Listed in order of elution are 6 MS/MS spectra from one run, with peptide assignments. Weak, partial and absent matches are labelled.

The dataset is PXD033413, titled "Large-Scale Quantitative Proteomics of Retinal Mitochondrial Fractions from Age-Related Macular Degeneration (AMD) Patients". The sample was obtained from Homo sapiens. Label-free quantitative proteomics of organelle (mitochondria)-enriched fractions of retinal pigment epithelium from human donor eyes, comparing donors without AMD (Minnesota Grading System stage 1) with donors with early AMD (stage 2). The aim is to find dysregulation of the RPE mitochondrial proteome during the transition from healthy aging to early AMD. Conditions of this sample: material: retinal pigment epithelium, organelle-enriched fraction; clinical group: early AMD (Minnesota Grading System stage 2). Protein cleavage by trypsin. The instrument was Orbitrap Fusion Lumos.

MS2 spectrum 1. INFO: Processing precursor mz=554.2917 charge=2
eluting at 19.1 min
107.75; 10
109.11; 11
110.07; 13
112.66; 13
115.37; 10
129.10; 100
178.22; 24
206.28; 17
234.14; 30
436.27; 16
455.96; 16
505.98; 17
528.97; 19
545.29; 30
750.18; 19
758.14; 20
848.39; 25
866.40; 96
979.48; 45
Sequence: KLGSSYHTSK (confidence 0.90)
Precursor mass error: -2.9 ppm; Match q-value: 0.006; Protein match: Receptor for retinol uptake STRA6 (STRA6, Q9BX79); Neutral mass: 1106.569 Da
Identified fragments:
mz,ion
234.14,y2
866.40,y8
979.48,y9
129.10,y1-H2O
848.39,y8-H2O
545.29,p-H2O++
110.07,immonium H

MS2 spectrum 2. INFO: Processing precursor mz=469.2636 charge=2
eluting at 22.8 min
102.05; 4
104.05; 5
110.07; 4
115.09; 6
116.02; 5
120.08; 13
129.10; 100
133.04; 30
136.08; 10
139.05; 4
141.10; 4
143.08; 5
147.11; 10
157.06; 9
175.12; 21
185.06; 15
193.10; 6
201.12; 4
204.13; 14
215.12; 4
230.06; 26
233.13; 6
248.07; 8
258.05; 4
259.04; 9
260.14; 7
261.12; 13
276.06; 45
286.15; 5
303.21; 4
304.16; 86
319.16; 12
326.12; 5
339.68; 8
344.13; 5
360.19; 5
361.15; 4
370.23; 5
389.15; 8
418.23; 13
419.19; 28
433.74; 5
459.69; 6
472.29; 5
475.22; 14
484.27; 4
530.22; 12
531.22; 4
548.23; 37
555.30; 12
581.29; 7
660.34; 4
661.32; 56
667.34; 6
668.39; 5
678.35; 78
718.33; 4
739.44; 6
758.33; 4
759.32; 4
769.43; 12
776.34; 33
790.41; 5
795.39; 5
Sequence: APTLATAHR (confidence 0.90)
Precursor mass error: -1.6 ppm; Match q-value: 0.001; Protein match: Large neutral amino acids transporter small subunit 4 (SLC43A2, Q8N370); Neutral mass: 936.513 Da
Identified fragments:
mz,ion
175.12,y1
484.27,y4
555.30,y5
668.39,y6
769.43,y7
433.74,y8++
141.10,a2
110.07,immonium H
Probably co-isolated: C[Carbamidomethyl]DLEDER [z=2] - b2 276.06, y2 304.16, b3 389.15, y3 419.19, y4 548.23, y5 661.32, y6 776.34

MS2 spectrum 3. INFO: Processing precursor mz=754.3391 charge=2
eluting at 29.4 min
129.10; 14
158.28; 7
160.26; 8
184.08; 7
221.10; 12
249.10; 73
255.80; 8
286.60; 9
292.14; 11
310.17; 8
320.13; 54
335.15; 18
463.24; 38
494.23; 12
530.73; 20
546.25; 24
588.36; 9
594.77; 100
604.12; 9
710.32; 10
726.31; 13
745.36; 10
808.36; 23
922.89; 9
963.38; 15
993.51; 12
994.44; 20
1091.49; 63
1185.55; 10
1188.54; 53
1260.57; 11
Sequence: none found
Neutral mass: 1506.664 Da

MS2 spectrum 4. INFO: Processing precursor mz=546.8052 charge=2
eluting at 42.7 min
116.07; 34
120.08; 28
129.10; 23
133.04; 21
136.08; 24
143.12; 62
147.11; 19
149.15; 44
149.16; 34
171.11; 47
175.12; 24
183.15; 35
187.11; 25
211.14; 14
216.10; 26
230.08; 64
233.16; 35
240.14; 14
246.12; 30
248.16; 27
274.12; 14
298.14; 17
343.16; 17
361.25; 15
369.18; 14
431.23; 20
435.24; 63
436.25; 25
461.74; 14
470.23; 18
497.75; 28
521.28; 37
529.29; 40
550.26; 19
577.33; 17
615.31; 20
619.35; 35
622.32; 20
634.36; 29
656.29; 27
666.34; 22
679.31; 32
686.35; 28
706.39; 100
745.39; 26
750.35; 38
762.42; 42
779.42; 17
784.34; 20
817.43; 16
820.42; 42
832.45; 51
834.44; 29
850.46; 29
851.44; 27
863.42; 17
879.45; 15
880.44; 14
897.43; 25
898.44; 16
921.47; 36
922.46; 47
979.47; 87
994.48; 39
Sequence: no confident match
Neutral mass: 1091.596 Da
Seems to contain ions of: LGC[Carbamidomethyl]QIC[Carbamidomethyl]LTK [z=2] - y1 147.11, b2 171.11, y2 248.16, y3 361.25, y4 521.28, y5 634.36, y6 762.42, y8 979.47

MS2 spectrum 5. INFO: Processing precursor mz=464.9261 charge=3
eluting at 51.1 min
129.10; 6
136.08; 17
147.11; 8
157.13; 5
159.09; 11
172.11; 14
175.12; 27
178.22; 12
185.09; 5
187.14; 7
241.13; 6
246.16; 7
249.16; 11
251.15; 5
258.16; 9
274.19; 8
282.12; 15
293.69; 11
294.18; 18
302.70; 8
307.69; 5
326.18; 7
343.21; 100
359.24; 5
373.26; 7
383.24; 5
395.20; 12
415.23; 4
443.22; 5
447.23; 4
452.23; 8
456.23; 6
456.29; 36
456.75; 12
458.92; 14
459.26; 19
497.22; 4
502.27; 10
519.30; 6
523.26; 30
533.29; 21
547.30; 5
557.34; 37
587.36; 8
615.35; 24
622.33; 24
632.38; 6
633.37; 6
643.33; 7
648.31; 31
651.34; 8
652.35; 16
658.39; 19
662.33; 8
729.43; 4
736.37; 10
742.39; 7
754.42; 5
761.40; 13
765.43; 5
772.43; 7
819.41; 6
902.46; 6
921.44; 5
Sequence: no peptide assigned
Neutral mass: 1391.756 Da
Seems to contain ions of: SGHLQVNTTLPAR [z=3] - y1 175.12, y2 246.16, b3 282.12, y3 343.21, b4 395.20, y4 456.29, b5 523.26, y5 557.34, b6 622.33, y6 658.39, b7 736.37, y7 772.43

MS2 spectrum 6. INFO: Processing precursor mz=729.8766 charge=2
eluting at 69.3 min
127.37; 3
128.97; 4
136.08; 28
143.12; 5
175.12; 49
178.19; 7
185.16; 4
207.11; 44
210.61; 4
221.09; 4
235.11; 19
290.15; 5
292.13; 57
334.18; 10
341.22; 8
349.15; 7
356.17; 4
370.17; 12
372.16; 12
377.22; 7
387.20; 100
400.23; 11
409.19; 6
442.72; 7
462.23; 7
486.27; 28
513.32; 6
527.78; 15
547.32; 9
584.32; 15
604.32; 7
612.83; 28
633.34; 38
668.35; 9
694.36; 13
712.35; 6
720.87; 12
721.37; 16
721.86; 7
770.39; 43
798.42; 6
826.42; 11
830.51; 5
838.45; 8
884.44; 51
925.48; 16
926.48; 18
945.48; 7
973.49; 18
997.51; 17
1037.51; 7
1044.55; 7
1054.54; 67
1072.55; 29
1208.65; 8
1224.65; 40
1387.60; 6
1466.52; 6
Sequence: GSFGLHAQPEFLR (confidence 0.90)
Precursor mass error: -2.0 ppm; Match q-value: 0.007; Protein match: Membrane-associated phosphatidylinositol transfer protein 3 (PITPNM3, Q9BZ71); Neutral mass: 1457.739 Da
Identified fragments:
mz,ion
175.12,y1
997.51,y8
584.32,y10++
292.13,b3
349.15,b4
462.23,b5
720.87,p-H2O++
721.37,p-NH3++